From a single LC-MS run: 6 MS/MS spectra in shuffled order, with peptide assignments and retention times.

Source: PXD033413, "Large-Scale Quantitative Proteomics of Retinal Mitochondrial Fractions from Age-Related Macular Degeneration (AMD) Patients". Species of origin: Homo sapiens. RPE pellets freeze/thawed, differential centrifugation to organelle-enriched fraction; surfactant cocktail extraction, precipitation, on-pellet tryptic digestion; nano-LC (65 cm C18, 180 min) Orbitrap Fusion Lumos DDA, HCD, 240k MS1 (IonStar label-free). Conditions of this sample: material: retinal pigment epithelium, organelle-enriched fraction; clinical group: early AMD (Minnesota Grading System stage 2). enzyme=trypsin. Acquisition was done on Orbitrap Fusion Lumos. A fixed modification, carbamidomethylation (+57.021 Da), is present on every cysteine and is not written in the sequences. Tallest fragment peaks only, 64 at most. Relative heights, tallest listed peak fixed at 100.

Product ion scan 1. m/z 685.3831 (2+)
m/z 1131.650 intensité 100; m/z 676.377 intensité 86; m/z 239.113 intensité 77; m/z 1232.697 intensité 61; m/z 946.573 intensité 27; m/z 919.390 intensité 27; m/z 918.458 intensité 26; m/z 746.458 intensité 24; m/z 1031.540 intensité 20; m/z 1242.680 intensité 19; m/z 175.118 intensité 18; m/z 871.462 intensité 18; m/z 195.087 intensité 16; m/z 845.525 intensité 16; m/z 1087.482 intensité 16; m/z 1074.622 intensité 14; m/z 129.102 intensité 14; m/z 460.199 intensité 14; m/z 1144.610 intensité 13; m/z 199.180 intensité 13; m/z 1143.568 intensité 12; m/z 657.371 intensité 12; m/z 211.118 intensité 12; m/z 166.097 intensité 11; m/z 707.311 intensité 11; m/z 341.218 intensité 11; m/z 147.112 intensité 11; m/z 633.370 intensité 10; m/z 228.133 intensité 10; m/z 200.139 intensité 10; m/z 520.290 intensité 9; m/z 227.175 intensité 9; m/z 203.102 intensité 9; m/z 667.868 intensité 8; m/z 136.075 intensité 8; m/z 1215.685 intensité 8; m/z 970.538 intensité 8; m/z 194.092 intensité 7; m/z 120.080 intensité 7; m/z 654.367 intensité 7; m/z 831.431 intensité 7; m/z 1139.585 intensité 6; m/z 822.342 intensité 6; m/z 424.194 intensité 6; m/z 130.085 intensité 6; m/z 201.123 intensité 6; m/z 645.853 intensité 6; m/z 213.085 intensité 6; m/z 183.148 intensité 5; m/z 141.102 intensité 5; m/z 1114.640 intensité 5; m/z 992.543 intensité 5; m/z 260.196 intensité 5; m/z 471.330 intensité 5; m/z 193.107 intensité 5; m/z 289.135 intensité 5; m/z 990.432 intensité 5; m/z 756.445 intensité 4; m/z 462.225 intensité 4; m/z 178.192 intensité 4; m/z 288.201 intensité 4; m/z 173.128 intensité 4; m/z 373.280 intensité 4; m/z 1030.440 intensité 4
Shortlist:
* HTGQTVLLTLMR (firm, 99%)
Peak annotations:
173.13	int. TV-CO
175.12	y1
199.18	int. LL-CO
201.12	int. TV
211.12	a2
227.18	int. LL
239.11	b2
289.14	y2-NH3
424.19	b4
520.29	y4
633.37	y5
676.38	precursor-H2O++
746.46	y6
845.53	y7
946.57	y8
1074.62	y9
1131.65	y10
1232.70	y11
Apparently also in the isolation window: KGFIGPGVDVPAPDMNTGER, 3+, precursor 686.34. Ions: b7 657.37, y6 707.31, y7 822.34, b9 871.46, y8 919.39, b10 970.54, y9 990.43, y10 1087.48
Eluted at 73.2 min

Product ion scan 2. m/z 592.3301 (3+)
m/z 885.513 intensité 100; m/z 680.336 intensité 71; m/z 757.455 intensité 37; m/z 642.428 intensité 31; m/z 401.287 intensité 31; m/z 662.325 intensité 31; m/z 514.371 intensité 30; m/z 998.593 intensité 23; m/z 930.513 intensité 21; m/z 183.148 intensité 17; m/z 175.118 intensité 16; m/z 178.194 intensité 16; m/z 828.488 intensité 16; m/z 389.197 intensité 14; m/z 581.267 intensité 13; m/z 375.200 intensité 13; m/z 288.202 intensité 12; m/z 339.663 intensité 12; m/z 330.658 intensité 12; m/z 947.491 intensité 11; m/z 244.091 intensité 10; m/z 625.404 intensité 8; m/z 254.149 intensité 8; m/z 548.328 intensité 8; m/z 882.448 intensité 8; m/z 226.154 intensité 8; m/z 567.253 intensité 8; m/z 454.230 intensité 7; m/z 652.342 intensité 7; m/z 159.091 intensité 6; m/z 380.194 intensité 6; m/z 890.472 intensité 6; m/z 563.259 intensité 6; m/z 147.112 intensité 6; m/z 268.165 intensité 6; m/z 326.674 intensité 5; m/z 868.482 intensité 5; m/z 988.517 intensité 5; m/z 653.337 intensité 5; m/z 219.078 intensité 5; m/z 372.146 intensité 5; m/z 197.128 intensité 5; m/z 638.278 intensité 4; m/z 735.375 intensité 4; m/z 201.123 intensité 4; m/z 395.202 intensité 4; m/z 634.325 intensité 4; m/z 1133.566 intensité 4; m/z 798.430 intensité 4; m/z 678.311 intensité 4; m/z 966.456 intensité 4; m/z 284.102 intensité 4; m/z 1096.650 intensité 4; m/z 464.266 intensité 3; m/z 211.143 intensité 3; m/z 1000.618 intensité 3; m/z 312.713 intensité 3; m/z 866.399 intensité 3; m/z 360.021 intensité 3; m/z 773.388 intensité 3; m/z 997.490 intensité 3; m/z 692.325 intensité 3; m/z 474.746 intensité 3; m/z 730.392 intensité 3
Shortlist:
* LDGHGTVPLGADQILLR (firm, 99%)
Peak annotations:
175.12	y1
183.15	int. PL-CO
197.13	int. VP
201.12	a2
211.14	int. PL
244.09	int. DQ
268.17	int. PLG
288.20	y2
380.19	b8-H2O++
389.20	b8++
395.20	int. HGTV
401.29	y3
454.23	int. PLGAD
514.37	y4
548.33	y10++
563.26	b6-H2O
581.27	b6
625.40	y5-NH3
642.43	y5
652.34	a7
662.33	b7-H2O
680.34	b7
757.46	y6
828.49	y7
868.48	y8-NH3
885.51	y8
890.47	b9
947.49	b10
998.59	y9
1133.57	b12
Eluted at 85.7 min

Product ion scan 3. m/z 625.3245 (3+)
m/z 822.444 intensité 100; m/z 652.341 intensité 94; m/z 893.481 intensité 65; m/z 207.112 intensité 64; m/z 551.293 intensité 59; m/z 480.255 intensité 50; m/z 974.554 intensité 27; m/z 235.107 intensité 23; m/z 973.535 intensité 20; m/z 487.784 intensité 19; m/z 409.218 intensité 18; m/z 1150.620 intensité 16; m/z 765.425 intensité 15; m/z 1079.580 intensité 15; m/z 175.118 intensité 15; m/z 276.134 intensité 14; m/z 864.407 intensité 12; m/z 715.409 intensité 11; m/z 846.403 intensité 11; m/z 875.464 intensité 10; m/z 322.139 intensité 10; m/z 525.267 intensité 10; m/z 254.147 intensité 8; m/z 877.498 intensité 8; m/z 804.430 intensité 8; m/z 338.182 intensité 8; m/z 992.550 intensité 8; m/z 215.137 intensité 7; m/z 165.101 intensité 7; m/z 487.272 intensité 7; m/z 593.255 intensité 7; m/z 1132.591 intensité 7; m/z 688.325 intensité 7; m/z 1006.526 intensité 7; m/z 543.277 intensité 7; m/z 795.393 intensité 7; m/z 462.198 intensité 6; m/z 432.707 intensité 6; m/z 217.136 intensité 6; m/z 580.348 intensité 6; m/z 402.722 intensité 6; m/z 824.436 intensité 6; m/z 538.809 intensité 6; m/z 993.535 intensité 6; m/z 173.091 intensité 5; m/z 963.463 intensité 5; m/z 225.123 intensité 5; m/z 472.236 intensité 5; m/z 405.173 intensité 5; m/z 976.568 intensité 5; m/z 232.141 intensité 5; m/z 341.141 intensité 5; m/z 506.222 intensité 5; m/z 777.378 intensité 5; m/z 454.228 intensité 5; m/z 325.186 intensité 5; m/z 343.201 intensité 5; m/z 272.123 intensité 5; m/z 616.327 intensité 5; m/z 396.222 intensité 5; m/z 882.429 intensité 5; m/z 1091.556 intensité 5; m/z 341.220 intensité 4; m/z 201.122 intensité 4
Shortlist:
* AYSTTSIASVAGLTAAAYR (firm, 99%)
Peak annotations:
173.09	int. TA
175.12	y1
201.12	int. SI
207.11	a2
215.14	int. LT
235.11	b2
322.14	b3
338.18	y2
341.22	int. VAGL
402.72	y8-H2O++
405.17	b4-H2O
409.22	y3
480.26	y4
506.22	b5-H2O
551.29	y5
593.26	b6-H2O
652.34	y6
765.43	y7
777.38	b8-H2O
795.39	b8
804.43	y8-H2O
822.44	y8
864.41	b9-H2O
875.46	y9-H2O
893.48	y9
992.55	y10
1079.58	y11
1150.62	y12
Eluted at 99.4 min

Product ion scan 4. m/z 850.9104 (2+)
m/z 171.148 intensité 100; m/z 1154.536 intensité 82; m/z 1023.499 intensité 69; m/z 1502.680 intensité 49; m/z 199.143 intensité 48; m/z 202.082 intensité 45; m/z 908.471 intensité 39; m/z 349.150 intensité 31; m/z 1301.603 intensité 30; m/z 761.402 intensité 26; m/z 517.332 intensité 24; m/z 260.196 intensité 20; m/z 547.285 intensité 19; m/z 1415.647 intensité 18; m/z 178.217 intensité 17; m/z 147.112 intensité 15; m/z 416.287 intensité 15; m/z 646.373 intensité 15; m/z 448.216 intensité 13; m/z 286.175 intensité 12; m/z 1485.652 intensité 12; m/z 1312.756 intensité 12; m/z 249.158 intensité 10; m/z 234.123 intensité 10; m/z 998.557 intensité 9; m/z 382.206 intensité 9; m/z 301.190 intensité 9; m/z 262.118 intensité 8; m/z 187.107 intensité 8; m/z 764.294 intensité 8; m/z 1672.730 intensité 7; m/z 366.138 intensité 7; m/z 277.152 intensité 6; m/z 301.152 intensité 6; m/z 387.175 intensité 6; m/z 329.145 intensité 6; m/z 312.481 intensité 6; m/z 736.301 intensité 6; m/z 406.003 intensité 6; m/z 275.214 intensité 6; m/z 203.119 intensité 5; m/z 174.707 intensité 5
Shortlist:
* VVSNFMDFDETGVLK (firm, 99%)
Peak annotations:
147.11	y1
171.15	a2
187.11	int. VS
199.14	b2
202.08	int. SN
234.12	int. NF-CO
260.20	y2
262.12	int. NF
286.18	b3
301.15	int. VSN
349.15	int. SNF
382.21	b4-H2O
416.29	y4
448.22	int. VSNF
517.33	y5
547.29	b5
646.37	y6
761.40	y7
908.47	y8
1023.50	y9
1154.54	y10
1301.60	y11
1415.65	y12
1485.65	y13-NH3
1502.68	y13
Eluted at 112.3 min

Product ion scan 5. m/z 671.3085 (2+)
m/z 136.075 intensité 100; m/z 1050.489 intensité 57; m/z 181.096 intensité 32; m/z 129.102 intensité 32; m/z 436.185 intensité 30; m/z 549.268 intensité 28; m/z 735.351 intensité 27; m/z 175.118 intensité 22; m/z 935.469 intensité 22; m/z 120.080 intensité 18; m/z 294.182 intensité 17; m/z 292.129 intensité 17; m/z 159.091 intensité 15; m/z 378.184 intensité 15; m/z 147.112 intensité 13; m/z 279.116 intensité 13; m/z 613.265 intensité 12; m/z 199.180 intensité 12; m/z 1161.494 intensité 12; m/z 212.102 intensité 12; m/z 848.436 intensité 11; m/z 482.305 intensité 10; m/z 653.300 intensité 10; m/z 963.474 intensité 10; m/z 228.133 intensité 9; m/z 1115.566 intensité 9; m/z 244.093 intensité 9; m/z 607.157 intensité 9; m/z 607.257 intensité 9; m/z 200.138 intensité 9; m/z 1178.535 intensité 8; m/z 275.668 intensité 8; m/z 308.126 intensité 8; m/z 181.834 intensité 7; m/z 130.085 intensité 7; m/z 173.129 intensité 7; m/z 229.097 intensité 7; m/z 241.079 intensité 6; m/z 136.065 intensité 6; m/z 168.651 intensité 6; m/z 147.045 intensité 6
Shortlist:
* YQDSLWLCEK (firm, 99%)
Peak annotations:
129.10	y1-H2O
130.09	y1-NH3
136.08	imm(Y)
147.11	y1
159.09	imm(W)
244.09	int. QD
292.13	b2
436.19	y3
549.27	y4
735.35	y5
848.44	y6
935.47	y7
1050.49	y8
1178.54	y9
Eluted at 67.0 min

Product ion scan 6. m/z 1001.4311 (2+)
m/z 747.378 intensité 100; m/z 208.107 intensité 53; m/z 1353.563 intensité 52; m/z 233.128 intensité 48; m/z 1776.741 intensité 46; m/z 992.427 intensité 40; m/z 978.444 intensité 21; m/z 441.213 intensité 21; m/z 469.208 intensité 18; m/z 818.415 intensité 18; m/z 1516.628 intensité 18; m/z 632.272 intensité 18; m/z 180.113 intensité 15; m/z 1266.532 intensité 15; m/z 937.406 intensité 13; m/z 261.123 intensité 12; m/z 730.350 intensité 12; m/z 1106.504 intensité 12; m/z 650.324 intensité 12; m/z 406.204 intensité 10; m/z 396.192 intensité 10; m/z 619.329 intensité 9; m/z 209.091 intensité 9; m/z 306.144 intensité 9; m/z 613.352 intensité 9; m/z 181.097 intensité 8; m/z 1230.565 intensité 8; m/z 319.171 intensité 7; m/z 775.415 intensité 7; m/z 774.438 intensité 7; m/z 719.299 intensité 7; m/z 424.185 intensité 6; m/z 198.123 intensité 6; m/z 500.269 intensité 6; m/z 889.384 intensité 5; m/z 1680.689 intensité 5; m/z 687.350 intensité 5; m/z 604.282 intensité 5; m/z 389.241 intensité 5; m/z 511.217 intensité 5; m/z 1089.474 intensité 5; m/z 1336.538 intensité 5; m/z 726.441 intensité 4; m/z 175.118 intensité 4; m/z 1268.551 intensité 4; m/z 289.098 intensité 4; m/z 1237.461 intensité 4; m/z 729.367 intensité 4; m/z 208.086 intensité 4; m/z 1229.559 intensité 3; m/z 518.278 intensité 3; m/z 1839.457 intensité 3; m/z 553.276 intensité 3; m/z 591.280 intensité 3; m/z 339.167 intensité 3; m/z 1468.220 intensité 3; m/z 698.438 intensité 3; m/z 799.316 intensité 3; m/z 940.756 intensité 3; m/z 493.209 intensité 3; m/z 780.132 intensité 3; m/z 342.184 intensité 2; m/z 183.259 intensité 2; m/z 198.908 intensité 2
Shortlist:
* QPPYYSCQCAPPFSGSR (firm, 99%)
Peak annotations:
175.12	y1
198.12	a2
208.11	b2-H2O
209.09	b2-NH3
233.13	int. PY-CO
261.12	int. PY
289.10	int. CQ
306.14	b3-NH3
319.17	y3
342.18	int. PPF
406.20	y4
424.19	int. PYY
469.21	b4-NH3
511.22	int. PYYS
553.28	y5
632.27	b5-NH3
650.32	y6
719.30	b6-NH3
729.37	y7-H2O
730.35	y7-NH3
747.38	y7
818.42	y8
937.41	y16++
978.44	y9
992.43	precursor-H2O++
1089.47	y10-NH3
1106.50	y10
1266.53	y11
1336.54	y12-NH3
1353.56	y12
1516.63	y13
1776.74	y15
Eluted at 54.4 min